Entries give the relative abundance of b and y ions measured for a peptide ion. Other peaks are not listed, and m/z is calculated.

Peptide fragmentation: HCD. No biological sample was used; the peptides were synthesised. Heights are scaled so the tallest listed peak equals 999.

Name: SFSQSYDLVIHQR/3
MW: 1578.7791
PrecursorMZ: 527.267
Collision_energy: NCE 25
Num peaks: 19
175.119 10 y1
235.108 170 b2
277.164 10 y4 2+
303.178 30 y2
322.140 20 b3
383.240 20 y6 2+
440.236 90 y3
440.754 10 y7 2+
522.285 70 y8 2+
553.320 110 y4
565.801 250 y9 2+
629.831 80 y10 2+
652.389 50 y5
673.347 999 y11 2+
746.881 20 y12 2+
765.473 30 y6
880.500 30 y7
1043.563 40 y8
1130.595 70 y9

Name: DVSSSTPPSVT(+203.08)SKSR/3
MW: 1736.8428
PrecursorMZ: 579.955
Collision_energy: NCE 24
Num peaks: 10
215.103 999 b2
262.151 110 y2
302.135 330 b3
389.167 210 b4
390.246 30 y3
476.199 60 b5
477.278 110 y4
577.246 529 b6
762.381 310 y13 2+
957.452 450 b10

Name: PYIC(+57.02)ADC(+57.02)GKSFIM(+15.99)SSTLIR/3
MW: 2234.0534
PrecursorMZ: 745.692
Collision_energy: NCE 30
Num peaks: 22
175.119 170 y1
261.123 999 b2
288.203 30 y2
374.207 160 b3
401.287 20 y3
502.335 20 y4
534.238 40 b4
589.367 90 y5
676.399 220 y6
678.371 30 y12 2+
720.302 90 b6
758.387 190 y13 2+
815.900 100 y14 2+
823.434 240 y7
851.419 230 y15 2+
931.434 559 y16 2+
936.518 120 y8
987.976 400 y17 2+
1065.449 20 b9
1069.508 180 y18 2+
1083.587 110 y9
1170.619 200 y10

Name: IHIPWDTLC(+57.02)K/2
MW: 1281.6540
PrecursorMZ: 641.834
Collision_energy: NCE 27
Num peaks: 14
147.113 10 y1
251.150 709 b2
307.143 50 y2
364.234 579 b3
420.228 10 y3
460.221 20 y7 2+
516.763 10 y8 2+
521.275 50 y4
585.292 100 y9 2+
636.302 30 y5
762.393 10 b6
822.381 20 y6
919.434 999 y7
1032.518 320 y8

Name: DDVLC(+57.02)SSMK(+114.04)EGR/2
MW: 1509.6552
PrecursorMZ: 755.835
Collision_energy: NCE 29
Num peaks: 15
175.119 30 y1
231.061 180 b2
232.140 110 y2
330.130 639 b3
361.183 100 y3
443.214 140 b4
534.732 130 y8 2+
591.274 100 y9 2+
603.321 100 y4
640.808 40 y10 2+
734.361 120 y5
821.393 280 y6
908.425 649 y7
1068.456 999 y8
1181.540 370 y9

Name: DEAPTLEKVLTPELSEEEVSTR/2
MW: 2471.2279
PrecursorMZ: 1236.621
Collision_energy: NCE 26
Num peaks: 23
175.119 80 y1
363.199 80 y3
462.267 90 y4
591.310 90 y5
627.298 180 b6
720.352 60 y6
756.341 330 b7
858.954 140 y15 2+
884.436 90 b8
923.476 90 y16 2+
936.427 80 y8
980.018 120 y17 2+
983.504 659 b9
1049.511 70 y9
1079.068 829 y19 2+
1096.589 619 b10
1114.586 619 y20 2+
1179.108 629 y21 2+
1197.636 509 b11
1275.606 999 y11
1376.654 360 y12
1489.738 260 y13
1588.807 120 y14

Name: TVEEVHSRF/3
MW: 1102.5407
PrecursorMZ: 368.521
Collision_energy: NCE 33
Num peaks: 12
166.086 719 y1
201.123 390 b2
273.643 569 y4 2+
322.187 220 y2
323.177 140 y5 2+
387.698 40 y6 2+
409.219 809 y3
452.220 70 y7 2+
546.278 999 y4
645.347 440 y5
774.389 280 y6
903.432 170 y7

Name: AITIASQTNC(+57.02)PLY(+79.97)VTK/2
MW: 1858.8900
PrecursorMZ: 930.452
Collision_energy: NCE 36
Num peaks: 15
147.113 160 y1
185.128 689 b2
248.160 280 y2
286.176 999 b3
347.229 240 y3
399.260 100 b4
470.297 70 b5
590.259 430 y4
703.343 60 y5
800.395 939 y6
960.426 260 y7
1074.469 170 y8
1175.517 260 y9
1390.607 140 y11
1461.644 70 y12

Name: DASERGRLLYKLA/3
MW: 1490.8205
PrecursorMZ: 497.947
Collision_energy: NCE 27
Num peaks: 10
187.071 20 b2
203.139 170 y2
331.234 10 y3
386.688 40 b7 2+
499.773 40 b9 2+
545.348 30 y9 2+
581.304 130 b10 2+
645.352 999 b11 2+
653.385 20 y11 2+
701.894 110 b12 2+

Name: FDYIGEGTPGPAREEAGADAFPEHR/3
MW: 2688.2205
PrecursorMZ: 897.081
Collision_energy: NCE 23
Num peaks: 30
175.119 30 y1
263.103 90 b2
312.178 40 y2
426.166 370 b3
500.236 20 y9 2+
538.273 100 y4
539.250 100 b4
596.271 30 b5
685.342 30 y5
725.314 60 b6
742.847 30 y13 2+
756.379 90 y6
782.336 30 b7
826.892 30 y15 2+
845.889 20 b16 2+
855.403 70 y16 2+
871.406 50 y7
883.383 100 b8
903.930 929 y17 2+
954.453 110 y18 2+
967.432 20 b19 2+
982.964 370 y19 2+
999.464 60 y9
1047.485 140 y20 2+
1070.501 30 y10
1075.996 799 y21 2+
1076.484 999 b21 2+
1132.538 140 y22 2+
1214.070 40 y23 2+
1271.583 30 y24 2+

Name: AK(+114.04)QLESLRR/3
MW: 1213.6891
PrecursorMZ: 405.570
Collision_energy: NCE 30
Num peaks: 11
175.119 100 y1
266.172 90 y4 2+
314.182 20 b2
330.693 50 y5 2+
387.235 270 y6 2+
442.745 220 b7 2+
451.264 999 y7 2+
531.336 20 y4
572.333 180 y8 2+
660.379 20 y5
773.463 10 y6

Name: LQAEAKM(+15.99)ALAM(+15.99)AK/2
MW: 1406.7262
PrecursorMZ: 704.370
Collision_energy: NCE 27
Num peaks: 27
147.113 210 y1
218.150 300 y2
242.150 969 b2
313.187 410 b3
365.185 180 y3
436.222 360 y4
442.230 240 b4
483.759 70 y9 2+
513.267 80 b5
522.281 90 b10 2+
548.280 100 y10 2+
549.307 180 y5
583.799 999 y11 2+
595.799 180 b11 2+
620.344 190 y6
641.362 70 b6
647.828 470 y12 2+
767.379 320 y7
788.397 60 b7
895.474 320 y8
966.511 390 y9
972.518 280 b9
1043.555 210 b10
1095.554 310 y10
1166.591 929 y11
1190.591 90 b11
1261.628 60 b12

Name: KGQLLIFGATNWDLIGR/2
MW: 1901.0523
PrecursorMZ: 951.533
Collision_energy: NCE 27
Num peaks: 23
175.119 120 y1
186.124 20 b2
232.140 210 y2
314.182 160 b3
345.224 80 y3
427.266 340 b4
458.309 380 y4
540.350 689 b5
573.336 100 y5
653.434 809 b6
759.415 110 y6
800.503 480 b7
857.524 100 b8
873.458 100 y7
887.486 70 y16 2+
974.505 220 y8
1029.609 70 b10
1045.542 200 y9
1102.564 909 y10
1249.632 999 y11
1362.716 500 y12
1444.758 70 b13
1475.801 130 y13

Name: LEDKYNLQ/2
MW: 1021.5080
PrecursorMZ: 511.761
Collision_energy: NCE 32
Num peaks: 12
147.076 999 y1
243.134 472 b2
260.160 318 y2
358.161 66 b3
486.256 88 b4
537.267 55 y4
649.319 165 b5
665.362 99 y5
763.362 702 b6
780.389 724 y6
876.446 241 b7
909.431 406 y7